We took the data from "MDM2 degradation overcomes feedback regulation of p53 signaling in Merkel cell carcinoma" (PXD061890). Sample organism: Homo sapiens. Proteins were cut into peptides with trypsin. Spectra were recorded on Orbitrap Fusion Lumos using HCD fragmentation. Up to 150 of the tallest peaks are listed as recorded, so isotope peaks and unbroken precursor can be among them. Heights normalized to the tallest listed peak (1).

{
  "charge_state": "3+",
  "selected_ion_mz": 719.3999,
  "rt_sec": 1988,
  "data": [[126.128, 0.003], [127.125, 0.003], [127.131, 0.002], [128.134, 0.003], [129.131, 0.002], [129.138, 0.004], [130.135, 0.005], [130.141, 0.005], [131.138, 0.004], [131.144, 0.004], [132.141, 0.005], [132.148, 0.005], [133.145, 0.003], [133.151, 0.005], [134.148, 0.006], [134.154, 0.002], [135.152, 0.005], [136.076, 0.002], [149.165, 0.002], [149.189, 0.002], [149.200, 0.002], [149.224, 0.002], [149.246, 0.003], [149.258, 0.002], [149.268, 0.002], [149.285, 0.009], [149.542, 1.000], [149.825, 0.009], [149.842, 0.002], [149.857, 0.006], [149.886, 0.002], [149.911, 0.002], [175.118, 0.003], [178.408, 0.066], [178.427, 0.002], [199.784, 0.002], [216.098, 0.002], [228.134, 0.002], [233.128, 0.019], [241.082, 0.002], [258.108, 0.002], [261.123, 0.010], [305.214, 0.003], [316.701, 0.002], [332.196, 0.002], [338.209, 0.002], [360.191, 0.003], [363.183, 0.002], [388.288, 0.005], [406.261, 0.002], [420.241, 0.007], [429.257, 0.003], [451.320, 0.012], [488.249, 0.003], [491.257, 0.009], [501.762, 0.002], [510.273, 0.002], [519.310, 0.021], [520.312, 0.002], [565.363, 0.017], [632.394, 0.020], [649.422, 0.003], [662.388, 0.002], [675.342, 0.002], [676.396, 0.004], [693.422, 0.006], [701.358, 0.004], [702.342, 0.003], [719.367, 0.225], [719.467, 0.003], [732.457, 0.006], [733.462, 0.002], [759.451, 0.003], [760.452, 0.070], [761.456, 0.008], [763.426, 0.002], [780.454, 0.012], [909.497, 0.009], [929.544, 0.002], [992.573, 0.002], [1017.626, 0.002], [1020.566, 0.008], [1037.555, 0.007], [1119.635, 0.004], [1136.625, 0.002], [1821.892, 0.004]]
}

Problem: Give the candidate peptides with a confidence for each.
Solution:
  (tmtpro)-DVLQPYVQESQNK(tmtpro): very likely, 90%

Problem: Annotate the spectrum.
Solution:
451.320,y1
565.363,y2
693.422,y3
780.454,y4
909.497,y5
1037.555,y6
1136.625,y7
420.241,b1
519.310,b2
632.394,b3
760.452,b4
1020.566,b6
1119.635,b7
676.396,y3-NH3
763.426,y4-NH3
510.273,y6-H2O^2+
732.457,a4
992.573,a6
136.076,Y immonium
305.214,tag ion
126.128,tag reporter
127.125,tag reporter
127.131,tag reporter
128.134,tag reporter
129.131,tag reporter
129.138,tag reporter
130.135,tag reporter
130.141,tag reporter
131.138,tag reporter
131.144,tag reporter
132.141,tag reporter
132.148,tag reporter
133.145,tag reporter
133.151,tag reporter
134.148,tag reporter
134.154,tag reporter
135.152,tag reporter
520.312,b2 M+1
733.462,a4 M+1
761.456,b4 M+1

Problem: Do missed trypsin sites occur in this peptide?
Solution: No missed cleavages.

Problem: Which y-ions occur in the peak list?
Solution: y1, y2, y3, y4, y5, y6 and y7.

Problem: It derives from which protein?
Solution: Metalloreductase STEAP3 (STEAP3, Q658P3), residues 234 to 246.

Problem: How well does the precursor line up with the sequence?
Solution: Against the calculated m/z of 719.3996, the error is +0.4 ppm.